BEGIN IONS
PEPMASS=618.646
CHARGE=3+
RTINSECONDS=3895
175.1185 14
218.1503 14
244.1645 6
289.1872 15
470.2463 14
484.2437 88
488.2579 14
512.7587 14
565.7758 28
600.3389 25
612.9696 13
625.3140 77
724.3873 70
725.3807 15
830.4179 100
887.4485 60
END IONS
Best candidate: RMLEASAAHYVHNAQR
Confidence: fairly confident
Cleavages seen: 6 of 15
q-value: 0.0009
Observed mass: 1852.916 Da
Assigned peaks:
- y1, 175.1185
- y4-H2O, 470.2463
- b9²⁺, 484.2437
- y4, 488.2579
- y8²⁺, 512.7587
- b10²⁺, 565.7758
- parent-NH3³⁺, 612.9696
- y5, 625.3140
- y6, 724.3873
- b8, 830.4179
- y7, 887.4485

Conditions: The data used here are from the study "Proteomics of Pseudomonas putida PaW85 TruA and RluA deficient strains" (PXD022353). The sample comes from Pseudomonas putida KT2440. Recorded for this sample: strain: PaW85 (KT2440 isogenic); material: whole cells; genotype: rluA deletion; medium: M9 glucose + casamino acids; time: mid-log phase. The protease here was trypsin. For these measurements the instrument was LTQ Orbitrap XL.